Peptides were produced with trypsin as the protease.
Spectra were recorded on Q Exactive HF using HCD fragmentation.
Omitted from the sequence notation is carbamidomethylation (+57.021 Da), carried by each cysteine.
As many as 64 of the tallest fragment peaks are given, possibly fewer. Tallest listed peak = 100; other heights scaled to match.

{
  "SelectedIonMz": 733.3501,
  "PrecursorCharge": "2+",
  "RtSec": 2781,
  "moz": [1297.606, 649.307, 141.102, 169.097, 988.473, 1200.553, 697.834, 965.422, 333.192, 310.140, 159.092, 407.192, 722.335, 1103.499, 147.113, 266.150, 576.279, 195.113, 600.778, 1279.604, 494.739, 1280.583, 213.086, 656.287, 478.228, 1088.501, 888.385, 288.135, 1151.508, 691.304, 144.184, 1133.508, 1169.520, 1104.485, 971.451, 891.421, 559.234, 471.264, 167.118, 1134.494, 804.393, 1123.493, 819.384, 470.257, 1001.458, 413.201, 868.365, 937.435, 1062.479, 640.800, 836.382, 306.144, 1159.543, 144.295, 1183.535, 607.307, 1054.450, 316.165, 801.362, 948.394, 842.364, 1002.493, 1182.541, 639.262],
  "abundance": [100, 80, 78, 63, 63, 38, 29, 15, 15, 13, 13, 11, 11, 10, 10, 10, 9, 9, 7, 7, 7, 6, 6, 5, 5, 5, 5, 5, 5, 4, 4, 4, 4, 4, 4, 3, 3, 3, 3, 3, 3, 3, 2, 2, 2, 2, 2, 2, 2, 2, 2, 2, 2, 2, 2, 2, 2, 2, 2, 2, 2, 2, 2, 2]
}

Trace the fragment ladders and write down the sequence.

A precursor at m/z 733.3501 with charge 2+ means a neutral mass of 1464.686 Da.

y series, C-terminal end first, starting from the mass of water plus a proton (19.018):
y1 147.113: +128.095 = K
y2 333.192: +186.079 = W
y4 576.279: +243.087 = a gap (could be D + Q, or E + N, or G + W, in either order)
y5 691.304: +115.025 = D
y6 804.393: +113.089 = L/I
y7 891.421: +87.028 = S
y8 988.473: +97.052 = P
y9 1103.499: +115.026 = D
y10 1200.553: +97.054 = P
y11 1297.606: +97.053 = P
Last y ion to MH+: 168.09 = a gap (could be A + P, in either order)

From the N-terminus, the b series, with one proton (1.007) as its origin:
b2 169.097: +168.090 = a gap (could be A + P, in either order)
b3 266.150: +97.053 = P
b5 478.228: +212.078 = a gap (could be D + P, in either order)
b(n) 1133.508: +655.280 = a gap, left open
The gap from the last b ion to the whole peptide (MH+, less water) is 314.17, which corresponds to a gap (could be K + W, in either order)

Together the steps give <168.090>PPDPSLD<243.087>WK, with each open stretch written as its mass. Read L as L or I.

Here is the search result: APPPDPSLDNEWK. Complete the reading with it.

AP accounts for the 168.090 gap (calc. 168.090).
NE accounts for the 243.087 gap (calc. 243.086).
Its calculated mass is 1464.689 Da, and the precursor gives 1464.686.

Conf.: 0.99
Identified fragments:
m/z 141.10: a2+
m/z 147.11: y1+
m/z 159.09: W immonium
m/z 167.12: int. PP-CO
m/z 169.10: b2+
m/z 195.11: int. PP
m/z 213.09: int. PD
m/z 266.15: b3+
m/z 310.14: int. PPD
m/z 316.17: y2-NH3+
m/z 333.19: y2+
m/z 407.19: int. PPPD
m/z 413.20: int. DPSL
m/z 478.23: b5+
m/z 494.74: y8++
m/z 576.28: y4+
m/z 600.78: y10++
m/z 607.31: int. PPDPSL
m/z 649.31: y11++
m/z 656.29: int. PSLDNE
m/z 691.30: y5+
m/z 697.83: y12++
m/z 804.39: y6+
m/z 891.42: y7+
m/z 971.45: y8-NH3+
m/z 988.47: y8+
m/z 1103.50: y9+
m/z 1133.51: b11+
m/z 1182.54: y10-H2O+
m/z 1183.54: y10-NH3+
m/z 1200.55: y10+
m/z 1279.60: y11-H2O+
m/z 1280.58: y11-NH3+
m/z 1297.61: y11+